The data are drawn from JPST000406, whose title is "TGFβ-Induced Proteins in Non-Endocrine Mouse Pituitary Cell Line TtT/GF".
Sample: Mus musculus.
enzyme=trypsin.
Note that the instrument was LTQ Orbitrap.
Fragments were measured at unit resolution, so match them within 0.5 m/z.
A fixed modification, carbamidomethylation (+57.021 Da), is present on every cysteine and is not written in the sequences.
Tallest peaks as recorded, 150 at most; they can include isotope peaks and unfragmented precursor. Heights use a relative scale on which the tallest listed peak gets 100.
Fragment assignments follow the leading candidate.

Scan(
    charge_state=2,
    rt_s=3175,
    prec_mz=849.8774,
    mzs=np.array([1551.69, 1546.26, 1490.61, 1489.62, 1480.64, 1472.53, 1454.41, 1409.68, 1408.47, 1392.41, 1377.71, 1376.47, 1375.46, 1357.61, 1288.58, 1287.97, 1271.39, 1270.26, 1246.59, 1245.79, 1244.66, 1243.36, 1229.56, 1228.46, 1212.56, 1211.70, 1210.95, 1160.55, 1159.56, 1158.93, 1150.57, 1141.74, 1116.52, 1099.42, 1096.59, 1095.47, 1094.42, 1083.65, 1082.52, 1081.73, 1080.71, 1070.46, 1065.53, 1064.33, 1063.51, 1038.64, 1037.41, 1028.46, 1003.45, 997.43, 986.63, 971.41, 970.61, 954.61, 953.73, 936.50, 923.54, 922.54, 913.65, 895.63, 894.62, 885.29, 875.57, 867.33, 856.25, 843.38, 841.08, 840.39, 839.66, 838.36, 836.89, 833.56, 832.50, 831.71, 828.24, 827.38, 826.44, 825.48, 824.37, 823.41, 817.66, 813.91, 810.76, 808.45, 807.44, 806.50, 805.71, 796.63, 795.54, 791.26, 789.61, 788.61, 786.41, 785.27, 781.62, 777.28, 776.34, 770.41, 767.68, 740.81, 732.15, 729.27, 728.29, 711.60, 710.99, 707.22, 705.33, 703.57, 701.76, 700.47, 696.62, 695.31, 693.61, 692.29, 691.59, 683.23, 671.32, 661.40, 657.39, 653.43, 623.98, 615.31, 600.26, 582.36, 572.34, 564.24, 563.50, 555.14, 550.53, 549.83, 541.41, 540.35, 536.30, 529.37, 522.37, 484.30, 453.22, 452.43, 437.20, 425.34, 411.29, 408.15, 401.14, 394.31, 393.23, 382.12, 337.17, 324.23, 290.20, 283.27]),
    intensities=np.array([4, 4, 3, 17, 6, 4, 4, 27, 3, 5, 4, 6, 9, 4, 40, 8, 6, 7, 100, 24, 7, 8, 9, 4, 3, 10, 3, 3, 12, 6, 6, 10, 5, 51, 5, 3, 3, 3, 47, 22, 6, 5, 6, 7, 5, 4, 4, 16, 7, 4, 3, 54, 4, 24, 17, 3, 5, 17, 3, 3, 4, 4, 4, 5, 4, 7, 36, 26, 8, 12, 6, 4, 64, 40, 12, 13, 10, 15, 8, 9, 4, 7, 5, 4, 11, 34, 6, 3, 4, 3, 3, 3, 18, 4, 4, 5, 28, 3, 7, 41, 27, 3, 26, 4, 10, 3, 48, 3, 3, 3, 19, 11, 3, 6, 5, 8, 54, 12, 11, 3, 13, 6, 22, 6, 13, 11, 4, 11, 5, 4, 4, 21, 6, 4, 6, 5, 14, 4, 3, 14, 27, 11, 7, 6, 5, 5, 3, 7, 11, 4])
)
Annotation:
mz,ion
324.23,y3 +NGK(+6)
411.29,y4 +S
540.35,y5 +E
671.32,y6 +M
786.41,y7 +D
843.38,y8 +G
971.41,y9 +Q
1099.42,y10 +Q
1246.59,y11 +F
623.98,y11²⁺
1409.68,y12 +Y
705.33,y12²⁺
1480.64,y13 +A
740.81,y13²⁺
1551.69,y14 +A
776.34,y14²⁺
290.20,b3 +FAA
453.22,b4 +Y
600.26,b5 +F
728.29,b6 +Q
1028.46,b9 +QGD
1159.56,b10 +M
1288.58,b11 +E
1375.46,b12 +S
1489.62,b13 +N
393.23,y4-H2O
522.37,y5-H2O
653.43,y6-H2O
1082.52,y10-NH3
1229.56,y11-NH3
582.36,b5-H2O
838.36,b7-H2O
1357.61,b12-H2O
1472.53,b13-NH3
425.34,a4
572.34,a5
700.47,a6
841.08,parent-H2O²⁺
541.41,y5 M+1
729.27,b6 M+1
1083.65,y10-NH3 M+1
1160.55,b10 M+1
1376.47,b12 M+1
1490.61,b13 M+1
Peptide call: FAAYFQQGDMESNGK(+6) (0.99)
Mods: a heavy SILAC label on K15
Elemental formula: C68[13C]6H105N19O25S
Monoisotopic mass: 1697.7451 Da
Precursor error: -2.9 ppm
Intensity explained: 50%
Species: Mus musculus
Neutral mass: 1697.740 Da